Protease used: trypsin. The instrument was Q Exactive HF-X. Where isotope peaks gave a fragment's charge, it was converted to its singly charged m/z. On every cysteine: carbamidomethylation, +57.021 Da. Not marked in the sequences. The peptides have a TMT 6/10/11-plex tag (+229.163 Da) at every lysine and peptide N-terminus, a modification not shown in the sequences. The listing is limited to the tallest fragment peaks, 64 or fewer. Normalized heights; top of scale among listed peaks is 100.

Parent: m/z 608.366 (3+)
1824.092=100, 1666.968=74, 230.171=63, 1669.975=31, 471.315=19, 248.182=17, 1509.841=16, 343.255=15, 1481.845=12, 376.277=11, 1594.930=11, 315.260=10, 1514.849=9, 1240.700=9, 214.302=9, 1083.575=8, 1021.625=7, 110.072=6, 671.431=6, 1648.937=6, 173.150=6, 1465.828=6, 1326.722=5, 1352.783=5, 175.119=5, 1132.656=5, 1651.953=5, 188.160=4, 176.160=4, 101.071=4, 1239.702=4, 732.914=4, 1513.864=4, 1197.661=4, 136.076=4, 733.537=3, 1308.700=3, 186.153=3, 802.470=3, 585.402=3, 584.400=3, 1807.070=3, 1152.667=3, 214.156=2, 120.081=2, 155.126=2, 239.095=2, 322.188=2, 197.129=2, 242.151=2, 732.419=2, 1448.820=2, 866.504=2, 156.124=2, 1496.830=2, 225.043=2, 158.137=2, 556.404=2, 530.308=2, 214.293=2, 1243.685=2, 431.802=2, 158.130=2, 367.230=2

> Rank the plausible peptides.
LQISMCQKK
How sure: very strong, 99%

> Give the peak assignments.
101.071 -> imm(Q) | 230.171 -> intact tag | 315.260 -> a1 | 343.255 -> b1 | 376.277 -> y1 | 471.315 -> b2 | 556.404 -> a3 | 584.400 -> b3 | 671.431 -> b4 | 732.419 -> y8-NH3^2 | 733.537 -> y2 | 802.470 -> b5 | 1021.625 -> y4 | 1152.667 -> y5 | 1239.702 -> y6 | 1352.783 -> y7

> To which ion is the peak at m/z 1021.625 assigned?
The ion y4 gives the peak at m/z 1021.625; it corresponds to the last 4 residues (CQKK), charge 1+.

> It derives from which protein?
Peptidyl-prolyl cis-trans isomerase FKBP5 (FKBP5, Q13451), residues 389 to 397.